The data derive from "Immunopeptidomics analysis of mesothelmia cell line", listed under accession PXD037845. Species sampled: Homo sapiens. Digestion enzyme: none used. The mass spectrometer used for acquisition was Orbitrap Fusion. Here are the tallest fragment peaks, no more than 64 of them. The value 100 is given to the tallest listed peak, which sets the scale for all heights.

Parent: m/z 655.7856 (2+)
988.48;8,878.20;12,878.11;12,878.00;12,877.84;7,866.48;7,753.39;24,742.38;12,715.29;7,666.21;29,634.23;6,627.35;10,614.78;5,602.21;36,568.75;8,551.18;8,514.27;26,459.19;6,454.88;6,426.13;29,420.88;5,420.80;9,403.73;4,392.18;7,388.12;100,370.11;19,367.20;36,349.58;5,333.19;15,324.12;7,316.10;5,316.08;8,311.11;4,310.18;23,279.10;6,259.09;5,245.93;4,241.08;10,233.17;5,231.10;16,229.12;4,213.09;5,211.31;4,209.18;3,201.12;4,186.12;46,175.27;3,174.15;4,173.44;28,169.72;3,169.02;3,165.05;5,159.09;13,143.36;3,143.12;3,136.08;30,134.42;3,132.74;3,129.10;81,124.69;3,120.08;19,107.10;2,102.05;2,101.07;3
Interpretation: EEM(ox)YDIFGKY, confident, 99%
Modifications: oxidation on M3 | Elemental formula: C60H83N11O20S | Calculated monoisotopic mass: 1309.5537 Da | Mass error: +2.3 ppm | Share of listed intensity explained: 45% | Bond coverage: 6 of 9 | Source protein: Splicing factor 3B subunit 6 (SF3B6, Q9Y3B4) | Position in protein: 33-42 | Organism: Homo sapiens | Neutral mass: 1309.557 Da | Order taken from the database: M3-Y4, K9-Y10
Explained peaks: 102.05 = a1 | 120.08 = F immonium | 136.08 = Y immonium | 231.10 = a2 | 241.08 = b2-H2O | 259.09 = b2 | 310.18 = y2 | 333.19 = int FGK | 367.20 = y3 | 388.12 = b3-H2O | 392.18 = int YDI | 426.13 = int M(ox)YD | 514.27 = y4 | 551.18 = b4-H2O | 627.35 = y5 | 666.21 = b5-H2O | 742.38 = y6 | 988.48 = y8-CH4SO